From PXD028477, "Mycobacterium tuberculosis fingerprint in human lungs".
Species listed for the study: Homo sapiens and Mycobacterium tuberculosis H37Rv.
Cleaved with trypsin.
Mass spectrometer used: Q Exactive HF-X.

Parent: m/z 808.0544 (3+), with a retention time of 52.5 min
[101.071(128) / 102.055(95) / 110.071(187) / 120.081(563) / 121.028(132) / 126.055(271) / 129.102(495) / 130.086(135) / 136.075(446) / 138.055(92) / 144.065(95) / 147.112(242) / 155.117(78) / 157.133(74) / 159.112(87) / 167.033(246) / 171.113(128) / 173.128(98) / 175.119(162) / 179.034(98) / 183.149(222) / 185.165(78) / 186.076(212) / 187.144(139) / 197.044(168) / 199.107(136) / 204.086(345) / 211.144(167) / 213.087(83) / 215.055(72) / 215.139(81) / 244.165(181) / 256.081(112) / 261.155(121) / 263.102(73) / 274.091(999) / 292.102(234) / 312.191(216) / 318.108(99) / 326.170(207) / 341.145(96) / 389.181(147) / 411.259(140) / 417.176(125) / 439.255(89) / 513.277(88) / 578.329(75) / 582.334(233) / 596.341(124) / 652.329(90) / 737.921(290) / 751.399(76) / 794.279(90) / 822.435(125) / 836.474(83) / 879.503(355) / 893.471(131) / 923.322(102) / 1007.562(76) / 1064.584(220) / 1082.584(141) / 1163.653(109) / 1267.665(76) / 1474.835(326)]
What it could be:
- TPIVGQPSIPGGPVR with O-linked sugar of composition HexNAc1Hex1NeuAc2 (+947.323 Da) (unlocalised) - 90%
Peak assignments:
m/z 274.091: NeuAc-H2O oxonium
m/z 879.503: y9
m/z 204.086: HexNAc oxonium
m/z 1474.835: Y0
m/z 737.921: Y0++
m/z 292.102: NeuAc oxonium
m/z 582.334: y6
m/z 183.149: PI-CO internal
m/z 1064.584: y11
m/z 312.191: b3
m/z 186.076: HexNAc-H2O oxonium
m/z 211.144: PI internal
m/z 175.119: y1
m/z 411.259: b4
m/z 199.107: b2
m/z 171.113: a2
m/z 101.071: imm(Q)
m/z 596.341: b6
m/z 1163.653: y12
m/z 144.065: HexNAc fragment oxonium
m/z 138.055: HexNAc fragment oxonium
m/z 1007.562: y10
m/z 578.329: b6-H2O